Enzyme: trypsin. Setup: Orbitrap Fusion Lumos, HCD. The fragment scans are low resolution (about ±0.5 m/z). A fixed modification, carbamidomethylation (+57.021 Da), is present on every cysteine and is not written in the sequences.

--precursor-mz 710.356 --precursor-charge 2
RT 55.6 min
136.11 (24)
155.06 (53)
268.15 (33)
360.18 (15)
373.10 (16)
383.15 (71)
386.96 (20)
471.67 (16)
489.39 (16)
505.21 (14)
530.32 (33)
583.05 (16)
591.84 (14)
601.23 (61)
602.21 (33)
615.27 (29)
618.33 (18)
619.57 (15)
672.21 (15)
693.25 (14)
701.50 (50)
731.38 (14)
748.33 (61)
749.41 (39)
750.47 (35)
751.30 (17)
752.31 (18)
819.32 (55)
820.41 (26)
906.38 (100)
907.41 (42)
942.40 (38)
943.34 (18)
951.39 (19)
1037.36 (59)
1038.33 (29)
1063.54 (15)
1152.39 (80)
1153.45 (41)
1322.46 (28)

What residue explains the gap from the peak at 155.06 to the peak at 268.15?
A gap of 113.09 fits leucine or isoleucine (L/I), residue mass 113.08.

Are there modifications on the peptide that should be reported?
No.

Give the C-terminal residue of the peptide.
It is arginine (R).

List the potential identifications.
PGIDMSAFAGLGQR
How sure: 0.99

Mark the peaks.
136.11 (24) n/a
155.06 (53) b2
268.15 (33) b3
360.18 (15) y3
373.10 (16) n/a
383.15 (71) b4
386.96 (20) n/a
471.67 (16) n/a
489.39 (16) n/a
505.21 (14) n/a
530.32 (33) y5
583.05 (16) b6-H2O
591.84 (14) n/a
601.23 (61) y6 or b6
602.21 (33) n/a
615.27 (29) n/a
618.33 (18) n/a
619.57 (15) n/a
672.21 (15) b7
693.25 (14) n/a
701.50 (50) precursor-H2O++
731.38 (14) y7-NH3
748.33 (61) y7
749.41 (39) n/a
750.47 (35) n/a
751.30 (17) n/a
752.31 (18) n/a
819.32 (55) y8 or b8
820.41 (26) n/a
906.38 (100) y9
907.41 (42) y9 M+1
942.40 (38) n/a
943.34 (18) n/a
951.39 (19) n/a
1037.36 (59) y10
1038.33 (29) y10 M+1
1063.54 (15) n/a
1152.39 (80) y11
1153.45 (41) y11 M+1
1322.46 (28) y13

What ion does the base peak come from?
The ion y9 gives the peak at m/z 906.38; it corresponds to the last 9 residues (SAFAGLGQR), charge 1+.